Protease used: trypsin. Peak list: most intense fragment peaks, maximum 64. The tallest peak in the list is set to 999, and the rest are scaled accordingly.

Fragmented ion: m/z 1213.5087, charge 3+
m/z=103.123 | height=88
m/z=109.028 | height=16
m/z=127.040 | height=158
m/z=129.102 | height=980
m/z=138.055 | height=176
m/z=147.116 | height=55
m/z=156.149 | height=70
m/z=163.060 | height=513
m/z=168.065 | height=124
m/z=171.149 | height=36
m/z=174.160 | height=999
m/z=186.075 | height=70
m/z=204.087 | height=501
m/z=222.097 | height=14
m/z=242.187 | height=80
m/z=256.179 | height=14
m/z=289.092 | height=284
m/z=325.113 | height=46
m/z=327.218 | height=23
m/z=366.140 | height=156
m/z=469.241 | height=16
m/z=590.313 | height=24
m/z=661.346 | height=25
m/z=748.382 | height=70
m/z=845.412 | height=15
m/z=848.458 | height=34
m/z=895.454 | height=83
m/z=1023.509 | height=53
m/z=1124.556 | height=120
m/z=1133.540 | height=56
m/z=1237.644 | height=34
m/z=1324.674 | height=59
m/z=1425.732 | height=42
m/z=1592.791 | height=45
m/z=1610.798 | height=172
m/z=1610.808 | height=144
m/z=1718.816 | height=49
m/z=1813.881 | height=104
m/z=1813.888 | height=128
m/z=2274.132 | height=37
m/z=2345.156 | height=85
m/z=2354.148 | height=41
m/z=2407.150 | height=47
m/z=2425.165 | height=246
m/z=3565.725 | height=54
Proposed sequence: N[+2026.6870]ATSLTQFSADSLQK via the M+1 peak, 90%
Mods: an N-glycan of composition HexNAc2Hex10 on N1
Monoisotopic mass: 3636.4818 Da
Intensity explained: 46%
Backbone bonds with an ion: 9 of 14
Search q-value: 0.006
Residues the ladder does not order: N1-A2, D11-K15
Fragment assignments:
mz,ion
129.102,y1-18
138.055,HexNAc fragment
168.065,HexNAc-2H2O
186.075,HexNAc-H2O
204.087,HexNAc
366.140,HexHexNAc
469.241,b5-18
590.313,y5
661.346,y6
748.382,y7
845.412,b8-18
895.454,y8
1023.509,y9
1124.556,y10
1237.644,y11
1324.674,y12
1425.732,y13
1610.798,Y0
1813.881,Y1